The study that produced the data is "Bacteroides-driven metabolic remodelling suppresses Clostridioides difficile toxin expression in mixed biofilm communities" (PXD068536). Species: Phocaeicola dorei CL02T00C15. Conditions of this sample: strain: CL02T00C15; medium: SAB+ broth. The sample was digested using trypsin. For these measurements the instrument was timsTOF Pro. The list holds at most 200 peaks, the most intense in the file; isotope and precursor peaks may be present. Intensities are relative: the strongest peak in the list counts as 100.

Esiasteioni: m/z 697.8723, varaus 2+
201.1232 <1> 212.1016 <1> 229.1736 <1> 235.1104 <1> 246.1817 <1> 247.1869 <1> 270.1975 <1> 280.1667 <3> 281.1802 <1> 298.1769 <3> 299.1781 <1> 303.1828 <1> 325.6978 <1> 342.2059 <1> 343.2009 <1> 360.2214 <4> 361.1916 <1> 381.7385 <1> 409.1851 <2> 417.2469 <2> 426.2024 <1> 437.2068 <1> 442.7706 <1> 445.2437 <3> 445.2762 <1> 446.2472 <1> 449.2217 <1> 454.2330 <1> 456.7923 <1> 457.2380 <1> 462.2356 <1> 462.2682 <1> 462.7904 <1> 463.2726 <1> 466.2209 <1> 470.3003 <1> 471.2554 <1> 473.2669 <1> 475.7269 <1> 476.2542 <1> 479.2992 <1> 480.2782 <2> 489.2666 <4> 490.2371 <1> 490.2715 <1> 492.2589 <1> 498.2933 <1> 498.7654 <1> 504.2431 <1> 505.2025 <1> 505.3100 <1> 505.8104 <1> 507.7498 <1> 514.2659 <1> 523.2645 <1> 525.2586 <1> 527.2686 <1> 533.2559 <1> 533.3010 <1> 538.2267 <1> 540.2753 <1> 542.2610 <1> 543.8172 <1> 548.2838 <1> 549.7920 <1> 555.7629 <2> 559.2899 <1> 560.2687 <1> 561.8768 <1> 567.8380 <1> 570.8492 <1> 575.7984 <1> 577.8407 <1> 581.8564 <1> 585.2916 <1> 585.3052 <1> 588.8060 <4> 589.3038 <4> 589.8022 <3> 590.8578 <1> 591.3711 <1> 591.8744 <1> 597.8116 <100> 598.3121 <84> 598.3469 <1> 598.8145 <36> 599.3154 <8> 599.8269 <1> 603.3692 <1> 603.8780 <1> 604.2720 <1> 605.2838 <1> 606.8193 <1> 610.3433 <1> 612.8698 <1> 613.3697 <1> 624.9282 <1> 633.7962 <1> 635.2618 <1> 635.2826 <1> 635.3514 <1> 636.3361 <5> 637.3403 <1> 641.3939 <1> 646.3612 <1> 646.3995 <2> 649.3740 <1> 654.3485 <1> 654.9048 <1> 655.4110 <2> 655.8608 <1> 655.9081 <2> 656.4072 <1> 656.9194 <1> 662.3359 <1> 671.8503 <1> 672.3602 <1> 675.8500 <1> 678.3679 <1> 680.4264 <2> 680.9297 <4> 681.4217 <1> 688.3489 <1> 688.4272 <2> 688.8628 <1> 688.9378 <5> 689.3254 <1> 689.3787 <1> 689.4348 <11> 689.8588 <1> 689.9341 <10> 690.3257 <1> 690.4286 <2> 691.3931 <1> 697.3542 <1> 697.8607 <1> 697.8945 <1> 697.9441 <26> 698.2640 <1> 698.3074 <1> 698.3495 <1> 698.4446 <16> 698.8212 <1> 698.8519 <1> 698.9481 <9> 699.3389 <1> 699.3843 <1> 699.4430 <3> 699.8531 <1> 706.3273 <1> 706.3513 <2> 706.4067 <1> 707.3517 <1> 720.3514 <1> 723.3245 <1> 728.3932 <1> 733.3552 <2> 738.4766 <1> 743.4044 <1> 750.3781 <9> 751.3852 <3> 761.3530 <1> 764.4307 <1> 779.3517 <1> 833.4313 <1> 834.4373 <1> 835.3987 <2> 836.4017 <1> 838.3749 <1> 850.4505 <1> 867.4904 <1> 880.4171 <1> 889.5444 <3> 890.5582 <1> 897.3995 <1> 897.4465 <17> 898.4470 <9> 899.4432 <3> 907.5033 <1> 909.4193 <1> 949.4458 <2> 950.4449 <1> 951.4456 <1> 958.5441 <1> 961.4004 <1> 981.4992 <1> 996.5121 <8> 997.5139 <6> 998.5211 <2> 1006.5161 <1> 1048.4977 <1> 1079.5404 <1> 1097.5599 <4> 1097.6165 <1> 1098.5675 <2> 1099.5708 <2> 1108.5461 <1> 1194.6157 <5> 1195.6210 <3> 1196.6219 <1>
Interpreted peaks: y2 at 246.1817; y3 at 360.2214; y4 at 489.2666; y5 at 636.3361; y6 at 750.3781; y7 at 897.4465; y7^2 at 449.2217; y8 at 996.5121; y8^2 at 498.7654; y9 at 1097.5599; y10 at 1194.6157; y10^2 at 597.8116; y11^2 at 654.3485; b2 at 201.1232; b3 at 298.1769; b5 at 498.2933; y3-NH3 at 343.2009; y4-H2O at 471.2554; y6-NH3 at 733.3552; y7-NH3 at 880.4171; y9-H2O^2 at 540.2753; y10-H2O^2 at 588.8060; y10-NH3^2 at 589.3038; b3-H2O at 280.1667; b5-H2O at 480.2782; a5 at 470.3003; precursor-H2O^2 at 688.8628; int FNF at 409.1851; int PTVF at 445.2437; int TVFN at 462.2356; int NFEN at 505.2025; int FNFE at 538.2267; int PTVFN at 559.2899; int PTVFNF at 706.3513; b3 iso1 at 299.1781; int PTVF iso1 at 446.2472; y4 iso1 at 490.2715; y10-NH3^2 iso1 at 589.8022; y10^2 iso1 at 598.3121; y10^2 iso2 at 598.8145; y10^2 iso3 at 599.3154; y5 iso1 at 637.3403; int PTVFNF iso1 at 707.3517; y6 iso1 at 751.3852; y7 iso1 at 898.4470; y7 iso2 at 899.4432; y8 iso1 at 997.5139; y8 iso2 at 998.5211; y9 iso1 at 1098.5675; y9 iso2 at 1099.5708; y10 iso1 at 1195.6210; y10 iso2 at 1196.6219
Top hit: SIPTVFNFENVK 0.99
Mods: none | Mass error: +4.2 ppm | Bond coverage: 10 of 11 | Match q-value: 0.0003 | Order taken from the database: V11-K12